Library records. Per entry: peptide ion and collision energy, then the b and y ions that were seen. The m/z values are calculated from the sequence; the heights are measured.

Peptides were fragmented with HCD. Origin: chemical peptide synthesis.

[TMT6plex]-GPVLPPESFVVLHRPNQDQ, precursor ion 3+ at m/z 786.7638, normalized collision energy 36
[147.076, 500] <y1>
[287.192, 500] <b1>
[447.712, 100] <y7^2>
[483.313, 3101] <b3>
[504.254, 100] <y8^2>
[596.397, 10000] <b4>
[601.258, 200] <y5>
[693.450, 200] <b5>
[757.359, 800] <y6>
[801.466, 500] <b13^2>
[833.421, 100] <y14^2>
[881.947, 400] <y15^2>
[894.418, 1899] <y7>
[919.545, 400] <b7>
[1006.577, 800] <b8>
[1007.502, 1400] <y8>
[1106.570, 1600] <y9>
[1153.646, 500] <b9>
[1205.639, 500] <y10>
[1352.707, 300] <y11>
[1439.739, 300] <y12>
[1665.834, 200] <y14>

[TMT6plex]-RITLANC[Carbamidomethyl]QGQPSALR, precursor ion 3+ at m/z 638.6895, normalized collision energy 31
[175.119, 2800] <y1>
[272.166, 1600] <y5^2>
[359.240, 400] <y3>
[392.766, 800] <b5^2>
[446.272, 800] <y4>
[449.787, 2000] <b6^2>
[508.751, 400] <y9^2>
[529.803, 2400] <b7^2>
[543.325, 10000] <y5>
[593.832, 4399] <b8^2>
[622.343, 4399] <b9^2>
[671.383, 1200] <y6>
[686.372, 8398] <b10^2>
[713.487, 400] <b4>
[728.405, 6802] <y7>
[778.414, 800] <b12^2>
[784.524, 800] <b5>
[813.933, 2000] <b13^2>
[856.464, 2800] <y8>
[870.475, 1600] <b14^2>
[898.567, 1200] <b6>
[1016.494, 1600] <y9>
[1058.598, 400] <b7>
[1130.537, 800] <y10>
[1201.574, 400] <y11>
[1243.678, 800] <b9>
[1371.736, 800] <b10>

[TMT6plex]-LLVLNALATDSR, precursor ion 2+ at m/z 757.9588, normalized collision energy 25
[175.119, 600] <y1>
[262.151, 10000] <y2>
[343.254, 2400] <b1>
[456.338, 1600] <b2>
[478.226, 100] <y4>
[549.263, 300] <y5>
[555.407, 1500] <b3>
[662.347, 200] <y6>
[668.491, 800] <b4>
[733.384, 200] <y7>
[782.534, 400] <b5>
[847.427, 500] <y8>
[853.571, 500] <b6>
[960.511, 500] <y9>
[966.655, 300] <b7>
[1037.692, 100] <b8>
[1059.579, 300] <y10>
[1172.663, 200] <y11>
[1253.767, 600] <b10>

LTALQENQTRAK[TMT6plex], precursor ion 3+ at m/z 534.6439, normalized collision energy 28
[215.139, 1600] <b2>
[286.176, 800] <b3>
[473.785, 1200] <y6^2>
[538.307, 3601] <y7^2>
[602.336, 7998] <y8^2>
[658.878, 4399] <y9^2>
[694.396, 10000] <y10^2>
[744.920, 2800] <y11^2>